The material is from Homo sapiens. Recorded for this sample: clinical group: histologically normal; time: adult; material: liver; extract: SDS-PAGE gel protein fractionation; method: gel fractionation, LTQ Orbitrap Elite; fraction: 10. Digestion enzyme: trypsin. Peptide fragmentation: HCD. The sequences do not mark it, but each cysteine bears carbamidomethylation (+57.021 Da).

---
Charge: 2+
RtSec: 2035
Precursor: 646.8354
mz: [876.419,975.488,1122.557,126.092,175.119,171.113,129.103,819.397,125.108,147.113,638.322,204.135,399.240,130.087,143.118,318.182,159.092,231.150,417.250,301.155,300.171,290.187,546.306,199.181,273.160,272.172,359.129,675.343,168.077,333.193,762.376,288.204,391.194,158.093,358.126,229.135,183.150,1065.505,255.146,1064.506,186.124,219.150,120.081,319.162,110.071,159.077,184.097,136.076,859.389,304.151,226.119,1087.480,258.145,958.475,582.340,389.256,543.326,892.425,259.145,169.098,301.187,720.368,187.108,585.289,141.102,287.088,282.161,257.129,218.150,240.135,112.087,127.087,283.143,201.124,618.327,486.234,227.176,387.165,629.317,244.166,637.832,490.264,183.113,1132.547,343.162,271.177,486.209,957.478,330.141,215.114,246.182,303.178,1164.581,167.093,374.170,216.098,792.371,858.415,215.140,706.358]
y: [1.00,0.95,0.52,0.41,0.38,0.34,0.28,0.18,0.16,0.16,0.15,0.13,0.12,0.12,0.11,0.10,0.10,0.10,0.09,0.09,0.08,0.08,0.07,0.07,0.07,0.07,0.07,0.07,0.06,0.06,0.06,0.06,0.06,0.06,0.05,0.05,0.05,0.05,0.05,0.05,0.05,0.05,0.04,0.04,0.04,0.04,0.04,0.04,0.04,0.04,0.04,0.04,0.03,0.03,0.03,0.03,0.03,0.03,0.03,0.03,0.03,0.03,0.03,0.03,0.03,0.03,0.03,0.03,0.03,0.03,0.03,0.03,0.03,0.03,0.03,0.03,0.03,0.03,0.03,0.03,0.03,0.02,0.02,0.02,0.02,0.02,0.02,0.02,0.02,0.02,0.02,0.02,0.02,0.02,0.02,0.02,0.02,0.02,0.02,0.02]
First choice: [Acetyl]-KFVGGSGQVSER
Confidence in the match: 99%
Mods: acetylation on the N-terminus | Elemental formula: C55H89N17O19 | Calculated monoisotopic mass: 1291.6521 Da | Intensity explained: 57% | Bond coverage: 10 of 11
Labelled peaks: 112.087 [imm. R-NH3] | 120.081 [imm. F] | 143.118 [a1] | 158.093 [y1-NH3] | 169.098 [internal VS-H2O] | 171.113 [b1] | 175.119 [y1] | 187.108 [internal VS] | 290.187 [a2] | 300.171 [b2-H2O] | 301.155 [b2-NH3] | 318.182 [b2] | 330.141 [internal GSGQ] | 374.170 [y3-NH3] | 389.256 [a3] | 391.194 [y3] | 399.240 [b3-H2O] | 417.250 [b3] | 490.264 [y4] | 618.327 [b6] | 637.832 [precursor-H2O++] | 638.322 [precursor-NH3++] | 675.343 [b7] | 762.376 [y7] | 819.397 [y8] | 858.415 [y9-H2O] | 859.389 [y9-NH3] | 876.419 [y9] | 957.478 [y10-H2O] | 975.488 [y10] | 1122.557 [y11]